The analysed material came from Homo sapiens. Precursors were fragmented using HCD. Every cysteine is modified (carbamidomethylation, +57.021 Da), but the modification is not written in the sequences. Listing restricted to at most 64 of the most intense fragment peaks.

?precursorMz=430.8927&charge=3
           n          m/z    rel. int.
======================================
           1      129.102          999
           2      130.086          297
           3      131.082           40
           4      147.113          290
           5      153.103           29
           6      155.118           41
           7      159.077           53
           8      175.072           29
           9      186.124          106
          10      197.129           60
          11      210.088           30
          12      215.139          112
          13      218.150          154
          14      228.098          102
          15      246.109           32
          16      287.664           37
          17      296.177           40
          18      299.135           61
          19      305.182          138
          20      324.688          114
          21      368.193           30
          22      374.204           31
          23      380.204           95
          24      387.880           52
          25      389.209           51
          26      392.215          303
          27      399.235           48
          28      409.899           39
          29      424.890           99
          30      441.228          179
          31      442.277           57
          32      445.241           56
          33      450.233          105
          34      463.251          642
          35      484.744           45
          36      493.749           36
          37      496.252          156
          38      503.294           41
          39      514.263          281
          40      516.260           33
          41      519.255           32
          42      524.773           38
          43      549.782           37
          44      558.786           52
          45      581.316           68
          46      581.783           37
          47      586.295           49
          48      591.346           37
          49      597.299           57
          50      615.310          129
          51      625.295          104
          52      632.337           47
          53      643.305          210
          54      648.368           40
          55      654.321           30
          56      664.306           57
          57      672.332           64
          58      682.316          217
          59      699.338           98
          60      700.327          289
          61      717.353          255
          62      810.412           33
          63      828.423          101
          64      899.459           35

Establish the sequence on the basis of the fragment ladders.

Charge 3+ and m/z 430.8927 put the neutral mass of the precursor at 1289.656 Da.

y ladder from the C-terminus, baseline water + proton = 19.018:
y1 147.113: +128.095 = K
y2 218.150: +71.037 = A
y3 305.182: +87.032 = S
y4 392.215: +87.033 = S
y5 463.251: +71.036 = A
y6 591.346: +128.095 = K
y7 648.368: +57.022 = G
Intact peptide (MH+) less the final y ion: 642.30 = an unresolved gap

b series read N-terminus first; origin at a proton (1.007):
b ion 399.235: +398.228 = an unresolved gap
b ion 514.263: +115.028 = D
b ion 643.305: +129.042 = E
b ion 700.327: +57.022 = G
b ion 828.423: +128.096 = K
b ion 899.459: +71.036 = A

Partial sequence: [398.228]DEGKASSAK.

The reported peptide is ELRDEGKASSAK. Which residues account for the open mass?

398.228: ELR, 398.228 by calculation
The whole peptide comes to 1289.658 Da, against 1289.656 measured.

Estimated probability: 99%
Ion assignments:
129.102: y1-H2O+
463.251: y5+
392.215: y4+
130.086: y1-NH3+
147.113: y1+
700.327: b6+
514.263: b4+
682.316: b6-H2O+
643.305: b5+
441.228: b8-H2O++
496.252: b4-H2O+
218.150: y2+
305.182: y3+
615.310: a5+
324.688: y7++
215.139: a2+
186.124: int(GK)
450.233: b8++
625.295: b5-H2O+
228.098: int(ASS-H2O)
828.423: b7+
424.890: parent-H2O+++
380.204: y8-H2O++
581.316: y11++
672.332: a6+
445.241: y5-H2O+
159.077: int(AS)
387.880: y11+++
389.209: y8++
399.235: b3+
484.744: b9-H2O++
296.177: y6++
131.082: int(AS-CO)
648.368: y7+
524.773: y10++
591.346: y6+
287.664: y6-NH3++
493.749: b9++
899.459: b8+
810.412: b7-H2O+
516.260: y10-NH3++
246.109: int(ASS)
374.204: y4-H2O+
175.072: int(SS)